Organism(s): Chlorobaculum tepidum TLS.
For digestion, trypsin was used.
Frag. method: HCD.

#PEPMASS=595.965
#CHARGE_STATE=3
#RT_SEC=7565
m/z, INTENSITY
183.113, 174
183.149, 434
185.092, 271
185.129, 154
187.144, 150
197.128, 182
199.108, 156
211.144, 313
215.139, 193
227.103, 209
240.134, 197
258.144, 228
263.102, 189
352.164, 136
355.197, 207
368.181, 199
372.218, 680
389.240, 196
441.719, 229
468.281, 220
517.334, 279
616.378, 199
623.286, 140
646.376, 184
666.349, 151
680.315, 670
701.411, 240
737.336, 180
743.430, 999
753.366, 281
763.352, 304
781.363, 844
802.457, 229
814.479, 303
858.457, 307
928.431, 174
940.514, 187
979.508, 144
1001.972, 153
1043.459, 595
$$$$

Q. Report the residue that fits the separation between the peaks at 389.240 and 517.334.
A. Observed difference: 128.094. Matching residue: lysine (K). Residue mass: 128.095.

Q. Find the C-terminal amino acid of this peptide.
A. K, that is, lysine.

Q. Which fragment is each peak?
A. 199.108 -> int(PE-CO); 227.103 -> int(PE); 258.144 -> y2-H2O; 263.102 -> int(FD); 352.164 -> int(FFG); 355.197 -> int(PEK); 372.218 -> y6++; 389.240 -> y3; 468.281 -> int(PEKL); 517.334 -> y4; 646.376 -> y5; 680.315 -> b6; 743.430 -> y6; 753.366 -> a7; 763.352 -> b7-H2O; 781.363 -> b7; 858.457 -> y7; 928.431 -> b8; 1043.459 -> b9

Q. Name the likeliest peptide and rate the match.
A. DRFFGGTFDPEKLEK - almost certain

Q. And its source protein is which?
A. DUF4177 domain-containing protein (CT0485, Q8KF47), residues 11 to 25.